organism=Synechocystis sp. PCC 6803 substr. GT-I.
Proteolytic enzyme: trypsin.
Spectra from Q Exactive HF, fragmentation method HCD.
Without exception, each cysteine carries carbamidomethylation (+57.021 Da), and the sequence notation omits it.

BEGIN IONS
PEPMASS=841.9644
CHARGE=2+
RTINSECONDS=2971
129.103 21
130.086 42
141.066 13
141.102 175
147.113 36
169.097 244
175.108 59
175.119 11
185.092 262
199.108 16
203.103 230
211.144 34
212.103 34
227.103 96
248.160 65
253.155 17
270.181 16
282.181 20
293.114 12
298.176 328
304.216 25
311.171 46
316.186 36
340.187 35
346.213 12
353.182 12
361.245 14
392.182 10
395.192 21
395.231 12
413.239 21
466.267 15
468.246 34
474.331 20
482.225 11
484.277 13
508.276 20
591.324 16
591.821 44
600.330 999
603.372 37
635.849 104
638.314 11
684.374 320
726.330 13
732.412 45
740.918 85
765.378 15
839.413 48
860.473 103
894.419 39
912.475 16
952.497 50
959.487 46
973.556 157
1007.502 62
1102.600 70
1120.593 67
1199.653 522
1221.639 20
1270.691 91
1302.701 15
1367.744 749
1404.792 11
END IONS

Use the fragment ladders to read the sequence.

Precursor (2+) at m/z 841.9644: neutral mass 1681.914 Da.

y series, read from the C-terminus, beginning at water plus a proton (19.018):
y1 147.113: +128.095 = K
y2 248.160: +101.047 = T
y3 361.245: +113.085 = L/I
y4 474.331: +113.086 = L/I
y5 603.372: +129.041 = E
y6 732.412: +129.040 = E
y7 860.473: +128.061 = Q
y8 973.556: +113.083 = L/I
y9 1102.600: +129.044 = E
y10 1199.653: +97.053 = P
y11 1270.691: +71.038 = A
y12 1367.744: +97.053 = P
Mass difference, last y ion to MH+: 315.18 = residues left unassigned

For the b series, read from the N-terminus and start from a proton (1.007):
b2 203.103: +202.096 = perhaps A + M, or T + T (order unknown)
b3 316.186: +113.083 = L/I
b4 413.239: +97.053 = P
b5 484.277: +71.038 = A

Putting the steps together: (202.096 Da)LPAPELQEELLTK. This is not a full sequence. Each L may be isoleucine.

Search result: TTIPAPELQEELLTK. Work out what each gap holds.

- TT: calculated 202.095, observed 202.096
Whole peptide: calculated 1681.914 Da, measured 1681.914.

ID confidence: high
Peak assignments: 129.103 (y1-H2O); 130.086 (y1-NH3); 141.102 (PA-CO internal); 147.113 (y1); 169.097 (PA internal); 175.108 (a2); 185.092 (b2-H2O); 199.108 (PE-CO internal); 203.103 (b2); 211.144 (IP internal); 227.103 (PE internal); 248.160 (y2); 282.181 (IPA internal); 298.176 (b3-H2O); 316.186 (b3); 340.187 (PEL internal); 361.245 (y3); 395.192 (PAPE internal); 395.231 (b4-H2O); 413.239 (b4); 466.267 (b5-H2O); 468.246 (PELQ internal); 474.331 (y4); 484.277 (b5); 508.276 (PAPEL internal); 591.324 (y10-H2O++); 591.821 (y10-NH3++); 600.330 (y10++); 603.372 (y5); 635.849 (y11++); 684.374 (y12++); 726.330 (PELQEE internal); 732.412 (y6); 740.918 (y13++); 860.473 (y7); 973.556 (y8); 1102.600 (y9); 1199.653 (y10); 1270.691 (y11); 1367.744 (y12)